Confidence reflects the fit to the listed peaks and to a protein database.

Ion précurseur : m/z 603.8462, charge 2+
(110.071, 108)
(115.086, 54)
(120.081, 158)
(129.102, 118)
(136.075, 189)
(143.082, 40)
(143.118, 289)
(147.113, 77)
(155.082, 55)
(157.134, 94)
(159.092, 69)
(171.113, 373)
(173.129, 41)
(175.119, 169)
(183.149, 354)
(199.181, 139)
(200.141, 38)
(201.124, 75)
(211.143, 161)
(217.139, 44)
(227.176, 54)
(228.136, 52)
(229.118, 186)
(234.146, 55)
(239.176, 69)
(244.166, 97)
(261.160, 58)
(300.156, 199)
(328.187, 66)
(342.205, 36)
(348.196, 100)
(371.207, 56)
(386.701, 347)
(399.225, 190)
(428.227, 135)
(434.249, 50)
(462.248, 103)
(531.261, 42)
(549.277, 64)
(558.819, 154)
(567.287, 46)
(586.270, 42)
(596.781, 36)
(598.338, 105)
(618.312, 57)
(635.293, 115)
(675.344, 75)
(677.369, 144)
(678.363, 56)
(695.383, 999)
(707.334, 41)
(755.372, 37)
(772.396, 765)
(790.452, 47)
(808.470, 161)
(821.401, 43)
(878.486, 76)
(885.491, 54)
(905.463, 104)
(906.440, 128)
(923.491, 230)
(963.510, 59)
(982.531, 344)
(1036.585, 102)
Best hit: VAIDLPGLGHSK
Est. probability: 0.99
Modified residues: none
Explained intensity: 44%
Bonds covered: 9 of 11
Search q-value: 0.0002
Source protein: Putative protein-lysine deacylase ABHD14B (ABHD14B, Q96IU4)
Species: Homo sapiens
Cleavage: one end was not made by the enzyme
Residues whose order the peaks leave open: V1-A2, G7-L8
Ions assigned:
110.071	immonium H
129.102	y1-H2O
143.118	a2
147.113	y1
171.113	b2
228.136	internal GLG
234.146	y2
300.156	internal AID
342.205	internal IDL
348.196	y7²⁺
371.207	y3
399.225	b4
428.227	y4
462.248	y9²⁺
549.277	internal PGLGHS
598.338	y6
677.369	y7-H2O
678.363	y7-NH3
695.383	y7
790.452	y8-H2O
808.470	y8
923.491	y9
1036.585	y10

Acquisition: Sampled organism(s): Homo sapiens. Sample conditions: material: urine; method: Orbitrap Exploris 480, FAIMS 3 compensation voltages, 180 min gradient. Digested with trypsin. Ions fragmented via HCD.